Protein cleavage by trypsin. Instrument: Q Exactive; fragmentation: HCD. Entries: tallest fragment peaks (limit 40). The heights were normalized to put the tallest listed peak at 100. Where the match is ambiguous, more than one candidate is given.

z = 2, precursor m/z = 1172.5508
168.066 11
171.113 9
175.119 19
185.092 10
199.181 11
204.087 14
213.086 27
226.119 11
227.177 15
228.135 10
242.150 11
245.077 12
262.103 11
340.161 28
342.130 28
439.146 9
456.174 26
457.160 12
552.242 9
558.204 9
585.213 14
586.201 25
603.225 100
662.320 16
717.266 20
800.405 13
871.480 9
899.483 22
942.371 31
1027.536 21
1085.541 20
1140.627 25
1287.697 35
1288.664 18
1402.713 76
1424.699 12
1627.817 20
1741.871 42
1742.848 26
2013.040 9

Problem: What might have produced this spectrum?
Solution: GLFPFTHVQLFDPQNPDENE (99%)

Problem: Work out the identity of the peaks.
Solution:
603.225  y5
1402.713  b12
1741.871  b15
1287.697  b11
942.371  y8
340.161  internal PQN
342.130  internal PDE
213.086  internal DP
456.174  internal NPDE
586.201  y5-NH3
1140.627  b10
899.483  b8
1027.536  b9
717.266  y6
1627.817  b14
585.213  y5-H2O
800.405  b7
245.077  y2-NH3
226.119  internal PQ
242.150  internal QL
262.103  y2
185.092  internal DP-CO
228.135  internal VQ
552.242  internal PQNPD
871.480  a8
171.113  b2

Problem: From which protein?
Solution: Crk-like protein (CRKL, A0A674H0B5), residues 284 to 303.

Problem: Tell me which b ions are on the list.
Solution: b2, b7, b8, b9, b10, b11, b12, b14 and b15.

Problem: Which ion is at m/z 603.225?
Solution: The identity of the m/z 603.225 peak is y5: the last 5 residues (PDENE), charge 1+.

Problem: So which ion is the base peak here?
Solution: The signal at m/z 603.225 corresponds to y5, namely the last 5 residues (PDENE), charge 1+.